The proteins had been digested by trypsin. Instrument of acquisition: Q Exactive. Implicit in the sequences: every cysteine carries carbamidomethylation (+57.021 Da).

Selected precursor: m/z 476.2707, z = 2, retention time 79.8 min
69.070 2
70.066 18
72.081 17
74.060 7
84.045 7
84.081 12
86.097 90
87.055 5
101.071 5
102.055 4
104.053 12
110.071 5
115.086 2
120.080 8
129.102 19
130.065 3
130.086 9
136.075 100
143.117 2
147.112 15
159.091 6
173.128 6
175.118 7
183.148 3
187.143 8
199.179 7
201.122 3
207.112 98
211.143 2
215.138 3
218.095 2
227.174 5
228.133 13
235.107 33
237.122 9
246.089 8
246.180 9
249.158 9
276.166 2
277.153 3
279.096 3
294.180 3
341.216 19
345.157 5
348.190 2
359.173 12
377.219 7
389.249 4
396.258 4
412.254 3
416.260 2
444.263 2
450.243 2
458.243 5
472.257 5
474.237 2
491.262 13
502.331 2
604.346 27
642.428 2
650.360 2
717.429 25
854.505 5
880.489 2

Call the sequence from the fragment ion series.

For precursor m/z 476.2707 and charge 2+: neutral mass 950.527 Da.

Reading the y ions from the C-terminus, with water plus a proton (19.018) as the start:
y1 147.112: +128.094 = K
y2 246.180: +99.068 = V
y3 377.219: +131.039 = M
y4 491.262: +114.043 = N
y5 604.346: +113.084 = L/I
y6 717.429: +113.083 = L/I
y7 880.489: +163.060 = Y
The gap from the last y ion to the whole peptide (MH+) is 71.05, which corresponds to A

Reading the b ions from the N-terminus, with a proton (1.007) as the start:
b2 235.107: +234.100 = a mass that would fit A + Y, or F + S, or H + P
b3 348.190: +113.083 = L/I

For the matched peptide, AYILNMVK, the calculated mass is 950.526 Da. The steps do not tell L from I, so the letters chosen there are not shown by the ladders.

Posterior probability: 99%
Annotated peaks:
72.081  V immonium
84.081  K-17 immonium
86.097  L/I immonium
87.055  N immonium
104.053  M immonium
129.102  y1-18
130.086  y1-17
136.075  Y immonium
147.112  y1
199.179  internal IL-28
207.112  a2
218.095  internal NM-28
227.174  internal IL
228.133  internal LN
235.107  b2
246.089  internal NM
246.180  y2
249.158  internal YI-28
277.153  internal YI
341.216  internal ILN
345.157  internal NMV
348.190  b3
359.173  internal LNM
377.219  y3
458.243  internal LNMV
472.257  internal ILNM
474.237  y4-17
491.262  y4
604.346  y5
717.429  y6
880.489  y7